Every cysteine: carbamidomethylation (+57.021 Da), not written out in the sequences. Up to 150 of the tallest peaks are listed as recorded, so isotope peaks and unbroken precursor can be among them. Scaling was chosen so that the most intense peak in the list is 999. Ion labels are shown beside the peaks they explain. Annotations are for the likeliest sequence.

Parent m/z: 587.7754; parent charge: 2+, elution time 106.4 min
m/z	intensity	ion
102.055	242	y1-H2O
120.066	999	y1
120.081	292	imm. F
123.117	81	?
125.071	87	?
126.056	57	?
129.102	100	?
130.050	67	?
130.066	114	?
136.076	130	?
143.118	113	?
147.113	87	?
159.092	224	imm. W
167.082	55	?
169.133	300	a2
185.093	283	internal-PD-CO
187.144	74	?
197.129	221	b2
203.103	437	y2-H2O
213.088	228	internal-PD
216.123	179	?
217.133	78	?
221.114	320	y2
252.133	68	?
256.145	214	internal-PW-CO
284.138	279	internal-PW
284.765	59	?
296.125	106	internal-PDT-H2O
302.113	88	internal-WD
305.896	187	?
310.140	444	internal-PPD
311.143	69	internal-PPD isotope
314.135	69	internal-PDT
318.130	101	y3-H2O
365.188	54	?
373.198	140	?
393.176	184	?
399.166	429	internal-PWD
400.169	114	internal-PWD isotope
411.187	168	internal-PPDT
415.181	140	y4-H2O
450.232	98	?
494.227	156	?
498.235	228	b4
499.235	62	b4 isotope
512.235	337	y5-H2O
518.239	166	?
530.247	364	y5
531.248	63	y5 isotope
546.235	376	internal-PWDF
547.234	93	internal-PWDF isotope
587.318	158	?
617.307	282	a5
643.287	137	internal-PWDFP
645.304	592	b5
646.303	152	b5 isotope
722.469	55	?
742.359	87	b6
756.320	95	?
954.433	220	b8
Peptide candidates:
1. VPWDFPPDTT - 99%
Mods: none
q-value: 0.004
Protein: Decorin (Dcn, P28654)
Measured neutral mass: 1173.536 Da

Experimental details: The sample analysed here came from Mus musculus. Conditions of this sample: material: back skin; extract: enzymatic decellularization (phospholipase A2). Peptides were generated by digestion with trypsin. Spectrometer: Q Exactive HF.